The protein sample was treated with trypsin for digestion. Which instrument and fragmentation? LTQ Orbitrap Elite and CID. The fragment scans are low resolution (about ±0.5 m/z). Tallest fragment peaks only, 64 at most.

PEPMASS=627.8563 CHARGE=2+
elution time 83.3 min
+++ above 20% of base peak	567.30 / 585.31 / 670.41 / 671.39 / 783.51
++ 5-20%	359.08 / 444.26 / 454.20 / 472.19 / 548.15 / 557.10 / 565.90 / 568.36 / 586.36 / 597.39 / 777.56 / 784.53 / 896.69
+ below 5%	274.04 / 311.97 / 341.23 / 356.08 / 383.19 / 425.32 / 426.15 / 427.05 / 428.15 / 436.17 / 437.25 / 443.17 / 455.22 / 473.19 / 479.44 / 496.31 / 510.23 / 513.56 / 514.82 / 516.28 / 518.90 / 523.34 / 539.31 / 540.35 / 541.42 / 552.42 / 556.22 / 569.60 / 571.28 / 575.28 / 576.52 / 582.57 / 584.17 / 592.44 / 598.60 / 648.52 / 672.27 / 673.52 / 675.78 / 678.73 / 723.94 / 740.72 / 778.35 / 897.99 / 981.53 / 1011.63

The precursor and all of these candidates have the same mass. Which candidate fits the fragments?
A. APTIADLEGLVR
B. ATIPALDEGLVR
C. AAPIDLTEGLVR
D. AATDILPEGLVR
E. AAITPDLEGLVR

D fits best. Matches among the b and y ions: 7 for A, 8 for B, 5 for C, 12 for D and 7 for E.

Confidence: 99%
Peaks accounted for: b4-H2O = 341.23, b4 = 359.08, y4 = 444.26, b5-H2O = 454.20, b5 = 472.19, b5 M+1 = 473.19, y10²⁺ = 557.10, b6-H2O = 567.30, b6-H2O M+1 = 568.36, b6 = 585.31, b6 M+1 = 586.36, y6 = 670.41, y6 M+1 = 671.39, y7 = 783.51, y7 M+1 = 784.53, b10 = 981.53, y9 = 1011.63